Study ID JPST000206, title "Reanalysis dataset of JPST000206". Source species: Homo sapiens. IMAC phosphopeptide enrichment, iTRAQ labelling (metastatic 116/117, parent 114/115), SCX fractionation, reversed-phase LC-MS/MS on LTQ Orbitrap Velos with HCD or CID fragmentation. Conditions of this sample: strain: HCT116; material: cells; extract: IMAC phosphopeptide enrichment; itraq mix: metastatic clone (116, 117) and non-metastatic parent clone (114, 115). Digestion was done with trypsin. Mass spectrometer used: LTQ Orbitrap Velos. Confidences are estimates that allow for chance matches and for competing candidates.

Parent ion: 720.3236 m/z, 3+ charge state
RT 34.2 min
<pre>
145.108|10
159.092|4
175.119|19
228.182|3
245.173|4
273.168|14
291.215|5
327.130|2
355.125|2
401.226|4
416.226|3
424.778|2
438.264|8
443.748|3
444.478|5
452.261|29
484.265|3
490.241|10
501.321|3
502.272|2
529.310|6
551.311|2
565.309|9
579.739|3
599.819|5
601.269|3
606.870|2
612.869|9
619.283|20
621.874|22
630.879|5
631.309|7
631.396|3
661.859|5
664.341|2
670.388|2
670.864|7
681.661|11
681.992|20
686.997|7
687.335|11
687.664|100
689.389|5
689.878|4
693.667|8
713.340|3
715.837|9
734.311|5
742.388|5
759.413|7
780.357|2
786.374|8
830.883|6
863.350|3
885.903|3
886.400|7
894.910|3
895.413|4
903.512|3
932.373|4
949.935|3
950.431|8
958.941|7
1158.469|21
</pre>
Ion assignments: 687.664 [prec-H3PO4³⁺]; 452.261 [b5²⁺]; 1158.469 [y9-H3PO4]; 619.283 [y4]; 175.119 [y1]; 273.168 [b1]; 145.108 [tag ion]; 490.241 [y3]; 715.837 [y10-H3PO4²⁺]; 565.309 [b7²⁺]; 786.374 [b11-H3PO4²⁺]; 830.883 [y12-H3PO4²⁺]; 599.819 [b8-H3PO4²⁺]; 734.311 [y5]; 401.226 [b2]; 159.092 [Imm-W]; 245.173 [a1]; 932.373 [y7-H3PO4]; 895.413 [y13-H3PO4²⁺ 13C]; 903.512 [b5]; 579.739 [y9-H3PO4²⁺]; 443.748 [b5-NH3²⁺]; 894.910 [y13-H3PO4²⁺]; 863.350 [y6]; 601.269 [y4-H2O]; 484.265 [b3-H2O]; 664.341 [b9-H3PO4²⁺]; 502.272 [b3]; 780.357 [y11-H3PO4²⁺]
Peptide matches:
1. [iTRAQ4plex]-QQTEK[iTRAQ4plex]PES[Phospho]EDEWER	very strong
Modified residues: an iTRAQ 4-plex tag on the N-terminus, an iTRAQ 4-plex tag on K5 and phosphorylation on S8; Precursor mass error: +1.4 ppm; Explained intensity: 60%; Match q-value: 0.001; Protein match: Pre-mRNA-splicing factor ATP-dependent RNA helicase DHX16 (DHX16, O60231); Organism: Homo sapiens; Neutral mass: 2157.949 Da; Stretches of unproven order: E4-K5, P6-E7, W12-E13